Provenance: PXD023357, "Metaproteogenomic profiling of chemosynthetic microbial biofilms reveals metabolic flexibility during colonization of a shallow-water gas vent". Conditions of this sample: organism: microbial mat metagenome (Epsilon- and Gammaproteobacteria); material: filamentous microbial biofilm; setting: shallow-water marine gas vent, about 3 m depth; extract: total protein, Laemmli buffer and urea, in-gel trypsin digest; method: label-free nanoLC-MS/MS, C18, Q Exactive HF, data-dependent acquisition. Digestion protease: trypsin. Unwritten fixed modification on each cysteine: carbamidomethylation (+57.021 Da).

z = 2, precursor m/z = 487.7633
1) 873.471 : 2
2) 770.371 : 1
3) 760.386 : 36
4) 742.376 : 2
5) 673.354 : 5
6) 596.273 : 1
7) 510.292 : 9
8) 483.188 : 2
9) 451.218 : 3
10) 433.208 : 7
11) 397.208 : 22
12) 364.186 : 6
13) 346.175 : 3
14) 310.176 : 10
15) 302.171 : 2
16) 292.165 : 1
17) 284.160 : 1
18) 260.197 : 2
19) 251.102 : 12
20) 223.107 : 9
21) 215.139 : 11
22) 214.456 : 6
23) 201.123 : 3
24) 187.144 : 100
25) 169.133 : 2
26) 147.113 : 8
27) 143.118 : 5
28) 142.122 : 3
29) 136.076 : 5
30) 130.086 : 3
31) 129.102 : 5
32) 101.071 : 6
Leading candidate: TLSYISYK (almost certain, 99%)
PTMs: none
Molecular formula: C46H71N9O14
Theoretical neutral mass: 973.5120 Da
Assigned peaks:
  187.144 a2
  760.386 y6
  397.208 y3
  251.102 internal SY
  215.139 b2
  310.176 y2
  223.107 internal SY-CO
  510.292 y4
  147.113 y1
  364.186 internal LSY
  136.076 imm(Y)
  129.102 y1-H2O
  673.354 y5
  451.218 internal SYIS
  201.123 internal LS
  346.175 internal LSY-H2O
  130.086 y1-NH3
  873.471 y7
  742.376 y6-H2O
  302.171 b3
  284.160 b3-H2O
  292.165 y2-H2O